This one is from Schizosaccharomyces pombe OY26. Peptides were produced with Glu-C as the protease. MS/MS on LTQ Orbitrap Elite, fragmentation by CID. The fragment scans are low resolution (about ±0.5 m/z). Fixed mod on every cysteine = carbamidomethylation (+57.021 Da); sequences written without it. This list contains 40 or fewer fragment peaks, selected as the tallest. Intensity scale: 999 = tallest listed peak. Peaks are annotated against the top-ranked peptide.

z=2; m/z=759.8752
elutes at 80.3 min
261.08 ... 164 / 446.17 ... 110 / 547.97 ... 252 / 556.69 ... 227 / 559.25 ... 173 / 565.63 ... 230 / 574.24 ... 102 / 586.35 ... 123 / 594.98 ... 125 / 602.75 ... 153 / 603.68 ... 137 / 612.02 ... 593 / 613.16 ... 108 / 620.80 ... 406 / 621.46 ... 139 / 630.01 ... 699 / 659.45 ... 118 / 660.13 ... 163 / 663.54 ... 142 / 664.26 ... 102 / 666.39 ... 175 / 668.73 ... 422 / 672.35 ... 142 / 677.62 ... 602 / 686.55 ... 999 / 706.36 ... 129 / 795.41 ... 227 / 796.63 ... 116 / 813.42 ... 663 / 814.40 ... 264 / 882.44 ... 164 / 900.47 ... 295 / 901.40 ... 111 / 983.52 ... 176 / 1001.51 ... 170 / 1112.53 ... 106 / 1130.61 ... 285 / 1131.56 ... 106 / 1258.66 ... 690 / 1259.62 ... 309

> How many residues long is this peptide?
The peptide has 13 residues.

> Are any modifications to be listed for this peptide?
No reportable modification.

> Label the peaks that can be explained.
y2 +IE (261.08) | y6 (706.36) | y11²⁺ (660.13) | b6 (666.39) | b7 +F (813.42) | b8 +S (900.47) | b9 +T (1001.51) | b10 +E (1130.61) | b11 +Q (1258.66) | b11²⁺ (630.01) | b12²⁺ +I (686.55) | b7-H2O (795.41) | b8-H2O (882.44) | b9-H2O (983.52) | b10-H2O (1112.53) | b7 isotope (814.40) | b8 isotope (901.40) | b10 isotope (1131.56) | b11 isotope (1259.62)

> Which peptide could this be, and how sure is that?
SLLHNTFSTEQIE, almost certain, 99%

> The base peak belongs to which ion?
m/z 686.55 = b12²⁺; the first 12 residues (SLLHNTFSTEQI), charge 2+.

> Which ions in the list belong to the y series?
y2, y6 and y11.

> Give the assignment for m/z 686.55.
mz=686.55; ion=b12²⁺; description=the first 12 residues (SLLHNTFSTEQI), charge 2+

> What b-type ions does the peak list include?
b6, b7, b8, b9, b10, b11 and b12.